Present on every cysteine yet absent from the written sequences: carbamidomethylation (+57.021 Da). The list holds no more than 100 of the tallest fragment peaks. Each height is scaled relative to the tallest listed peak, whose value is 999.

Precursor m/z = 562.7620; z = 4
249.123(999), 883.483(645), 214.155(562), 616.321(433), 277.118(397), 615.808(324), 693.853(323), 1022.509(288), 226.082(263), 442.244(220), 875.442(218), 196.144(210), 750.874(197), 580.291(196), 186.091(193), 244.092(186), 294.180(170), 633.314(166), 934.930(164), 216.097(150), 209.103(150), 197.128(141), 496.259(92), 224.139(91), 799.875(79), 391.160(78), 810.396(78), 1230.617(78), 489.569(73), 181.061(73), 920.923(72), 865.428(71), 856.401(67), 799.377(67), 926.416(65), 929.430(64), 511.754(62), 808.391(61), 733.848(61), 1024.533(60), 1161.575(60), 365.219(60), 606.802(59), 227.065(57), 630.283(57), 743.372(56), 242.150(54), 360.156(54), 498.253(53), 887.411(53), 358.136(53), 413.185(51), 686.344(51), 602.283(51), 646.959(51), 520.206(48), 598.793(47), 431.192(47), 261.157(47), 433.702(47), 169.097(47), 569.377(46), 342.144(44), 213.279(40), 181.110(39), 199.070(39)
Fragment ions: y2 +FK at 294.18, y3 +A at 365.22, y4 +M at 496.26, y5 +H at 633.31, y7 +LE at 875.44, y8 +F at 1022.51, y8 2+ at 511.75, y9 2+ +H at 580.29, y10 +A at 1230.62, y10 2+ at 615.81, y12 2+ +GV at 693.85, y13 2+ +N at 750.87, y16 2+ +ENN at 929.43, b2 +FE at 277.12, b3 +N at 391.16, b4 +E at 520.21, y10-H2O 2+ at 606.80, y14-NH3 2+ at 799.38, y15-NH3 2+ at 856.40, y16-NH3 2+ at 920.92, a2 at 249.12, int. AH-CO at 181.11, int. AH at 209.10, int. EN-CO at 216.10, int. EN-H2O at 226.08, int. EN at 244.09, int. FL at 261.16, int. NEN at 358.14, y14-NH3 2+ isotope at 799.88
Ranking:
- FENENNNGVAHFLEHMAFK [secure]
Mods: none; Precursor error: +1.0 ppm; Explained intensity: 54%; Bond coverage: 13 of 18; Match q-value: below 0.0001; Taxon: Nezara viridula; Observed mass: 2247.019 Da; Residues the ladder does not order: F1-E2, G8-V9, L13-E14, F18-K19

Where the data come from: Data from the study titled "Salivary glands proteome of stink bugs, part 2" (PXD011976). Sample from Nezara viridula. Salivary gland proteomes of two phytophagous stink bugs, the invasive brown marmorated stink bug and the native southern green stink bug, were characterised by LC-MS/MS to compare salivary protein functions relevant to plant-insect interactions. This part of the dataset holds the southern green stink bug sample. The sample: material: salivary glands; sex and stage: mature female; extract: soluble protein extract, trypsin digest. enzyme=trypsin. For these measurements the instrument was Q Exactive Plus.